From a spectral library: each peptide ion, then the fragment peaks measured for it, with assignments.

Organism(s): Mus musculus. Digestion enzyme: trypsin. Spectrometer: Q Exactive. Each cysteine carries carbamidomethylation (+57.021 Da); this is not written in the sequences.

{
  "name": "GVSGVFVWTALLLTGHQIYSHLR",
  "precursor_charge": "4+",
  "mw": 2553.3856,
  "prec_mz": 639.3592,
  "productMz": [183.150, 191.272, 199.108, 219.149, 227.175, 244.130, 247.146, 288.202, 606.320, 606.823, 662.857, 663.372, 675.346, 719.402, 775.937, 781.425, 811.455, 861.990, 916.508, 955.524, 1110.590, 1211.634],
  "intensity": [2113, 1835, 2590, 4263, 2732, 8789, 2472, 3081, 3523, 3557, 3708, 3923, 3279, 9121, 3091, 3191, 10000, 4714, 3975, 3901, 4348, 7939],
  "assignment": ["", "", "", "internal-VF-28", "internal-LL", "b3", "internal-VF", "y2", "y10(2+)", "y10(2+) M+1", "y11(2+)", "", "y5", "y12(2+)", "y13(2+)", "", "y14(2+)", "y15(2+)", "y7", "", "y9", "y10"]
}
ID confidence: 99%

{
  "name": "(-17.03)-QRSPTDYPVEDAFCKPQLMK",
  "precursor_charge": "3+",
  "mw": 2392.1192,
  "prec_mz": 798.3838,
  "productMz": [169.134, 173.129, 175.119, 183.113, 197.129, 201.124, 216.098, 217.082, 226.119, 245.076, 261.125, 268.141, 270.108, 270.181, 278.154, 288.120, 289.133, 296.124, 298.140, 308.106, 316.116, 316.149, 326.172, 334.655, 339.203, 355.172, 359.194, 371.157, 387.189, 391.237, 402.190, 416.186, 441.197, 448.229, 452.744, 464.712, 467.300, 470.237, 471.233, 526.279, 553.268, 561.317, 561.795, 596.316, 598.341, 599.337, 604.256, 604.342, 604.836, 613.843, 616.350, 619.308, 650.286, 662.365, 668.300, 730.364, 744.443, 766.396, 775.440, 781.884, 788.462, 788.961, 792.723, 814.470, 831.365, 863.421, 876.493, 889.466, 904.480, 977.551, 987.573, 999.489, 1027.486, 1029.476, 1045.491, 1051.554, 1089.601, 1106.580, 1107.596, 1122.582, 1123.561, 1156.534, 1207.639, 1208.642, 1225.673, 1226.681, 1237.603, 1271.552, 1279.665, 1342.591, 1349.654, 1366.667, 1367.649, 1393.701, 1394.707, 1466.721, 1489.665, 1562.760, 1649.736, 2326.428],
  "intensity": [1154, 474, 712, 189, 616, 499, 178, 192, 928, 230, 173, 806, 200, 647, 1008, 497, 829, 155, 440, 216, 182, 377, 665, 208, 1132, 724, 170, 175, 222, 549, 255, 479, 1580, 876, 155, 790, 231, 551, 186, 245, 160, 181, 696, 464, 530, 181, 164, 167, 165, 533, 4089, 187, 156, 960, 10000, 162, 897, 210, 254, 503, 198, 222, 182, 255, 8115, 260, 629, 260, 1250, 1230, 207, 573, 1145, 190, 219, 1327, 222, 781, 911, 690, 203, 601, 929, 986, 238, 410, 860, 1525, 230, 853, 198, 1047, 670, 443, 626, 185, 550, 242, 334, 202],
  "assignment": ["internal-PV-28", "", "", "", "internal-PV", "", "", "internal-TD", "internal-PQ", "internal-ED", "y2-17", "b2", "", "", "y2", "", "internal-CK", "", "", "internal-FC", "internal-EDA", "", "internal-PVE", "b6(2+)", "internal-PQL", "b3", "", "", "", "y3", "", "b7(2+)", "internal-PVED", "", "y7(2+)", "b8(2+)", "internal-KPQL", "", "", "y8(2+)", "b5", "", "y9(2+)", "", "", "", "", "", "", "", "y5", "y10(2+)", "b6-18", "", "b6", "", "y6", "", "", "y13(2+)", "", "", "", "", "b7", "y14(2+)", "", "", "y7", "", "", "a9", "b9", "", "", "y8", "", "", "", "y9", "", "b10", "", "", "", "", "y10", "b11", "", "b12", "", "y11", "", "", "", "", "b13", "y13", "", ""]
}
ID confidence: 99%

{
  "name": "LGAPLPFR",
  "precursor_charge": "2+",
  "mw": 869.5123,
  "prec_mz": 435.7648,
  "productMz": [70.066, 72.082, 74.061, 84.045, 84.081, 86.097, 88.040, 91.929, 100.113, 101.071, 102.055, 104.053, 110.072, 112.087, 115.087, 116.017, 120.081, 129.103, 130.087, 133.043, 136.076, 141.102, 143.118, 147.113, 158.093, 169.097, 171.113, 173.129, 175.119, 183.150, 185.165, 197.129, 210.124, 211.145, 217.134, 226.119, 242.150, 245.129, 262.156, 266.665, 282.183, 305.161, 311.210, 315.192, 322.188, 339.203, 350.711, 359.208, 402.214, 409.221, 419.241, 474.722, 532.325, 629.378, 700.415, 757.436],
  "intensity": [4707, 679, 117, 150, 299, 10000, 146, 107, 298, 133, 147, 183, 356, 149, 238, 155, 734, 366, 128, 162, 412, 402, 814, 212, 218, 546, 8208, 132, 1670, 3601, 122, 587, 210, 1521, 281, 251, 865, 315, 163, 107, 110, 237, 138, 1415, 173, 157, 150, 148, 1248, 148, 5757, 199, 1001, 4480, 398, 1868],
  "assignment": ["imm. P", "", "", "", "", "imm. L/I", "", "", "", "", "", "", "", "imm. R-17", "", "", "imm. F", "", "", "", "", "internal-AP-28", "a2", "", "y1-17", "internal-AP", "b2", "", "y1", "internal-PL-28", "", "", "", "internal-PL", "internal-PF-28", "internal-GAP", "b3", "internal-PF", "", "y4(2+)", "internal-APL", "y2-17", "a4", "y5(2+)", "y2", "b4", "y6(2+)", "", "y3-17", "", "y3", "", "y4", "y5", "y6", "y7"]
}
ID confidence: 99%

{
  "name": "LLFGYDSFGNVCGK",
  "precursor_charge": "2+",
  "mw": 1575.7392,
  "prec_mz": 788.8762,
  "productMz": [110.071, 120.081, 125.856, 129.066, 129.103, 130.087, 136.076, 159.113, 175.119, 199.180, 201.124, 204.135, 207.113, 213.087, 227.175, 304.129, 306.160, 310.113, 327.131, 352.162, 364.164, 463.233, 546.829, 547.339, 607.343, 615.291, 634.300, 728.381, 754.389, 815.406, 868.399, 928.495, 983.418, 1203.519, 1204.537, 1350.607],
  "intensity": [1961, 10000, 613, 762, 1705, 869, 9065, 1470, 5416, 9372, 944, 1272, 1054, 1300, 5625, 1359, 9002, 945, 1134, 1647, 4289, 1563, 2131, 1230, 3386, 7753, 1427, 1633, 2040, 2107, 1939, 1894, 1704, 1789, 1523, 1622],
  "assignment": ["", "imm. F", "", "", "y1-18", "y1-17", "imm. Y", "", "", "a2", "", "y2", "", "", "b2", "", "", "", "", "", "y3", "y4", "", "", "", "", "y6", "", "", "", "y8", "", "y9", "y11", "", ""]
}
ID confidence: 99%